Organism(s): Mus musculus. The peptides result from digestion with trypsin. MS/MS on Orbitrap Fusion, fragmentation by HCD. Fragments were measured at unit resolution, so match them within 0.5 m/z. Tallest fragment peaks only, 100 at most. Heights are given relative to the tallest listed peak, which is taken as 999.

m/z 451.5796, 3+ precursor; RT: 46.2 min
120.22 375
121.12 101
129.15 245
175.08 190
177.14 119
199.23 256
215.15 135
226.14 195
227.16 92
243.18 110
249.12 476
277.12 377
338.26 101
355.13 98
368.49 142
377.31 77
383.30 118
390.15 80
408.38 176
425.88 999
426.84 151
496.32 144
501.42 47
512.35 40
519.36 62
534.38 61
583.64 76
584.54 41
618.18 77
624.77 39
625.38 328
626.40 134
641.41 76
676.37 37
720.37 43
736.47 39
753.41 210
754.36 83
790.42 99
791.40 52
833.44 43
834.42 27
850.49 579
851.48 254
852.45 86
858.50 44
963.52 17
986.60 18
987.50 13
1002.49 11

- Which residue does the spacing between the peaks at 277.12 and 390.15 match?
  With a residue mass of 113.08, leucine or isoleucine (L/I) matches the gap of 113.03.

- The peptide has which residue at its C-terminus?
  Arginine, i.e. R.

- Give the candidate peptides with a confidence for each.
  FEIIPQELHAR (90%)

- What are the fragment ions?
  425.88 y7^2; 850.49 y7; 249.12 a2; 277.12 b2; 120.22 imm(F); 625.38 y5; 851.48 y7 13C; 753.41 y6; 175.08 y1; 496.32 y4; 626.40 y5 13C; 383.30 y3; 754.36 y6 13C; 390.15 b3; 377.31 y6^2; 833.44 y7-17; 736.47 y6-17; 834.42 y7-17 13C; 963.52 y8

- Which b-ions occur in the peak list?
  b2 and b3.

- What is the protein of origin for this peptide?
  TOG array regulator of axonemal microtubules protein 1 (Togaram1, Q6A070), residues 347 to 357.